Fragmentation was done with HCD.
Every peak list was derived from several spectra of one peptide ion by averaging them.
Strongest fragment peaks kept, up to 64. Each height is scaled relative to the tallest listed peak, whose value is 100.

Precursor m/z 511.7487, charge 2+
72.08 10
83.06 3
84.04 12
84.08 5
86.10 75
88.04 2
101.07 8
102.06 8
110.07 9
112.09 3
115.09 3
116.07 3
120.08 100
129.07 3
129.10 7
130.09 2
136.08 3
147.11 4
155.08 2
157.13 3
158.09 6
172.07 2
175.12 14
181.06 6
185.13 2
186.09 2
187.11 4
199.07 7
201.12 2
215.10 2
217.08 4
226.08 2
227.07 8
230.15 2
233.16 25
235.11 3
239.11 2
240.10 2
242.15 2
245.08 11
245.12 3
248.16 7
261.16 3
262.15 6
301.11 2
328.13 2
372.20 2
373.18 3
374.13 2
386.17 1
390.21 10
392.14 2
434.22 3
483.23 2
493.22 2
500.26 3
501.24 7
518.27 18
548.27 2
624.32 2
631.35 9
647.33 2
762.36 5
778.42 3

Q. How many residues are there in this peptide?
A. It has 8 residues.

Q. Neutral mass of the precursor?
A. 1021.483 Da, i.e. (m/z − 1.00728) × 2.

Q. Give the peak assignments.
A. 175.12 (y1); 262.15 (y2); 390.21 (y3); 518.27 (y4); 631.35 (y5); 778.42 (y6); 245.08 (b2); 392.14 (b3); 158.09 (y1-NH3); 245.12 (y2-NH3); 372.20 (y3-H2O); 373.18 (y3-NH3); 500.26 (y4-H2O); 501.24 (y4-NH3); 227.07 (b2-H2O); 374.13 (b3-H2O); 102.06 (a1); 217.08 (a2); 233.16 (int(FL-CO)); 242.15 (int(LQ)); 261.16 (int(FL)); 84.04 (Imm-E-H2O); 86.10 (Imm-L/I); 88.04 (Imm-D); 101.07 (Imm-Q); 112.09 (Imm-R-NH3); 120.08 (Imm-F)

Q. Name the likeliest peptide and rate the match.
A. EDFLQQSR (confident, 99%)

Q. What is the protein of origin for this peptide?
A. Formate hydrogenlyase subunit 6 (hycF, P16432), residues 104 to 111.

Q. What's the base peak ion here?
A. At m/z 120.08: Imm-F, corresponding to the immonium ion of phenylalanine.

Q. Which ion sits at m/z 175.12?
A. m/z 175.12 is y1: the last residue (R), charge 1+.

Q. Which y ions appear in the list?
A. y1, y2, y3, y4, y5 and y6.